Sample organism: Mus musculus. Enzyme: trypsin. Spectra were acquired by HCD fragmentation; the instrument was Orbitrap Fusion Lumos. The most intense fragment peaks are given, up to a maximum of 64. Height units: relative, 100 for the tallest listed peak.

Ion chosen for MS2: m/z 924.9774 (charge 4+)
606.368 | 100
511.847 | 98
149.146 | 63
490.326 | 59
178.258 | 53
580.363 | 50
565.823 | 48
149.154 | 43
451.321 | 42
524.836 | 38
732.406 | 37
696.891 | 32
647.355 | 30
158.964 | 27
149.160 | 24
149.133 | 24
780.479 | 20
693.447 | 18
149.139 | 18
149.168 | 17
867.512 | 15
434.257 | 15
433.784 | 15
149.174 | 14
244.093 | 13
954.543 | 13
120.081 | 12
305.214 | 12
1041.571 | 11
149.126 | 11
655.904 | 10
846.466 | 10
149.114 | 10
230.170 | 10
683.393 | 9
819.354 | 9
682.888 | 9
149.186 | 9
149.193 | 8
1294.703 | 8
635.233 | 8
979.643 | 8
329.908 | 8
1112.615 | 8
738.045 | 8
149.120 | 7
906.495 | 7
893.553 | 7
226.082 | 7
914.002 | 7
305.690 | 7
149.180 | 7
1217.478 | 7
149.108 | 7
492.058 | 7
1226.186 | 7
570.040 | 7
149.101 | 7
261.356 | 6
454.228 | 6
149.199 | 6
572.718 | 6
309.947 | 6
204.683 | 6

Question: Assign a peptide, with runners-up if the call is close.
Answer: (tmtpro)-EK(tmtpro)LC(triox)YVALDFENEMATAASSSSLEK(tmtpro) - 90%

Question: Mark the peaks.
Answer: 490.326 (b3 2+); 580.363 (y2); 565.823 (b4 2+); 451.321 (y1); 732.406 (b7 2+); 696.891 (b6 2+); 647.355 (b5 2+); 780.479 (y4); 693.447 (y3); 867.512 (y5); 434.257 (b1); 433.784 (b2 2+); 954.543 (y6); 120.081 (imm(F)); 305.214 (intact tag); 1041.571 (y7); 846.466 (b9 2+); 979.643 (b3); 1112.615 (y8)

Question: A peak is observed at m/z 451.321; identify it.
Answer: m/z 451.321 is y1: the last residue (K), charge 1+.